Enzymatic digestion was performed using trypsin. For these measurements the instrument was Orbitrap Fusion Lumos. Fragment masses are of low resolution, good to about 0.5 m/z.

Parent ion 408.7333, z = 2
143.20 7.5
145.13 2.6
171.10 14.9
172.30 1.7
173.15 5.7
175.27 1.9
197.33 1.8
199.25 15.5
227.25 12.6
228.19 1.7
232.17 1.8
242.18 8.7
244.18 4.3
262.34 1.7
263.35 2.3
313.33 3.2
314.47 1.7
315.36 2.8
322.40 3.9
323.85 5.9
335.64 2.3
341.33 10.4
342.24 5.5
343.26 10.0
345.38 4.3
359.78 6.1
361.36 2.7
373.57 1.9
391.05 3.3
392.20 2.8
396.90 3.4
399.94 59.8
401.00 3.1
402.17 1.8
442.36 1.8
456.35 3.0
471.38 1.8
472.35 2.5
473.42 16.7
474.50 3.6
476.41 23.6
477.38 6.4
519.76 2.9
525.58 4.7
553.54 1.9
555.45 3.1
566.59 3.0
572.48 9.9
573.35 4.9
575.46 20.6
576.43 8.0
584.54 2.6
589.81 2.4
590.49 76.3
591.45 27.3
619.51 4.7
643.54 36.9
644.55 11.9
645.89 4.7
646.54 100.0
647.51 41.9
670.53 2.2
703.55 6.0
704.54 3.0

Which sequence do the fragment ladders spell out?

A precursor at m/z 408.7333 with charge 2+ means a neutral mass of 815.452 Da.

We read the y series from the C-terminus, starting from water plus a proton (19.018):
y1 175.27: +156.25 = R
y(n) 361.36: +186.09 = a gap that may be W, or A + D, or E + G, or S + V (this step gives no order)
y(n) 476.41: +115.05 = D
y(n) 575.46: +99.05 = V
y(n) 646.54: +71.08 = A
Last y ion to MH+: 169.92 = a gap that may be A + V, or G + L/I (this step gives no order)

b ladder from the N-terminus, baseline proton = 1.007:
b2 171.10: +170.09 = a gap that may be A + V, or G + L/I (this step gives no order)
b3 242.18: +71.08 = A
b4 341.33: +99.15 = V
b5 456.35: +115.02 = D
b6 555.45: +99.10 = V
From the last b ion to the whole peptide (MH+ - H2O): 243.00 = a gap that may be D + K/Q, or E + N, or G + W, or R + S (this step gives no order)

b 555.45 plus y 175.27 differs from the neutral mass plus two protons by 86.75 = S

From these steps alone: <gap 170.09>AVDVSR.

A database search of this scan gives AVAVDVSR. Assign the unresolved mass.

The gap of 170.09 is AV, calculated 170.106.
Its calculated mass is 815.450 Da, and the precursor gives 815.452.

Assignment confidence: 99%
Assigned peaks: 143.20 is a2+ | 171.10 is b2+ | 175.27 is y1+ | 242.18 is b3+ | 244.18 is y2-H2O+ | 341.33 is b4+ | 343.26 is y3-H2O+ | 361.36 is y3+ | 399.94 is precursor-H2O++ | 456.35 is b5+ | 476.41 is y4+ | 477.38 is y4+ isotope | 555.45 is b6+ | 575.46 is y5+ | 576.43 is y5+ isotope | 646.54 is y6+ | 647.51 is y6+ isotope